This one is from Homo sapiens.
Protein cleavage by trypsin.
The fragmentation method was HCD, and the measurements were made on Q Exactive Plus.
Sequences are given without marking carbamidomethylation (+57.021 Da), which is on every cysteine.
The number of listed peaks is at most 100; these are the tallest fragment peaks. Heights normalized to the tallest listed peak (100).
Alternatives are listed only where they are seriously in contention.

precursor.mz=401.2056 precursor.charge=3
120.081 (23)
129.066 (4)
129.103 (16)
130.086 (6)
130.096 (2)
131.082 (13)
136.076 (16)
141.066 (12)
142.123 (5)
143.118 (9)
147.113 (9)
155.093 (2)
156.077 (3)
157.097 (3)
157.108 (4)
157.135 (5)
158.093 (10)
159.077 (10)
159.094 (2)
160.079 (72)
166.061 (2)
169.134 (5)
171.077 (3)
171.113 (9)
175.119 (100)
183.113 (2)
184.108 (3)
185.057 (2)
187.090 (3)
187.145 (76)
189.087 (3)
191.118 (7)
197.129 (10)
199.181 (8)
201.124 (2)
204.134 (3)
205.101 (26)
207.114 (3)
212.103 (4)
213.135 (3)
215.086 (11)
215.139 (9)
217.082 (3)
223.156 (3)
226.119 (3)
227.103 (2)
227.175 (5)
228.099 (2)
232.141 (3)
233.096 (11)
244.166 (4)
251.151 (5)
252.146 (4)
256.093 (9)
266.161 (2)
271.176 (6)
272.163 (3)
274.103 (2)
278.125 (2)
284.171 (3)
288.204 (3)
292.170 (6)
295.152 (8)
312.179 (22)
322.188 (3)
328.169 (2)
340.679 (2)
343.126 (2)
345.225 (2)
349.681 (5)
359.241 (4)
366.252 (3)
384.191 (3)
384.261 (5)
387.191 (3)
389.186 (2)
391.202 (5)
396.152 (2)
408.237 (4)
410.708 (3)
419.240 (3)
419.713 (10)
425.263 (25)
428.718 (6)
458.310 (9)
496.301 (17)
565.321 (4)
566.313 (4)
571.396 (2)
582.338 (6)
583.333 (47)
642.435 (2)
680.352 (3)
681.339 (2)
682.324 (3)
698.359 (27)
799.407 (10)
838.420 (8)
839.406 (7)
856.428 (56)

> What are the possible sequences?
MTIGTDSALHR
Confidence in the match: 0.99
Also possible: -

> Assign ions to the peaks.
int. GT-CO (131.082); int. GT-H2O (141.066); int. IG-CO (143.118); y(1)-H2O (157.108); y(1)-NH3 (158.093); int. GT (159.077); y(1)-NH3 isotope (159.094); int. IG (171.113); y(1) (175.119); int. TI-CO (187.145); int. TD-CO (189.087); int. TI-H2O (197.129); a(2) (205.101); y(3)²⁺ (213.135); b(2)-H2O (215.086); int. TI (215.139); int. TD (217.082); int. LH-CO (223.156); b(2) (233.096); int. LH (251.151); int. GTD-H2O (256.093); int. TIG (272.163); int. GTD (274.103); y(5)²⁺ (292.170); y(2)-NH3 (295.152); y(2) (312.179); int. ALH (322.188); b(3)-H2O (328.169); y(6)-H2O²⁺ (340.679); y(6)²⁺ (349.681); int. IGTD (387.191); y(7)-H2O²⁺ (391.202); y(3)-NH3 (408.237); y(8)-H2O²⁺ (419.713); y(3) (425.263); y(8)²⁺ (428.718); y(4) (496.301); y(5)-H2O (565.321); y(5) (583.333); y(6)-H2O (680.352); y(6)-NH3 (681.339); y(6) (698.359); y(7) (799.407); y(8)-H2O (838.420); y(8)-NH3 (839.406); y(8) (856.428)

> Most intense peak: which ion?
Ion: y(1). m/z: 175.119. Corresponds to the last residue (R), charge 1+.

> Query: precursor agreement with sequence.
The computed m/z is 401.2046; the error is therefore +2.4 ppm.

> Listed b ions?
b2.

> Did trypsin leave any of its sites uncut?
No.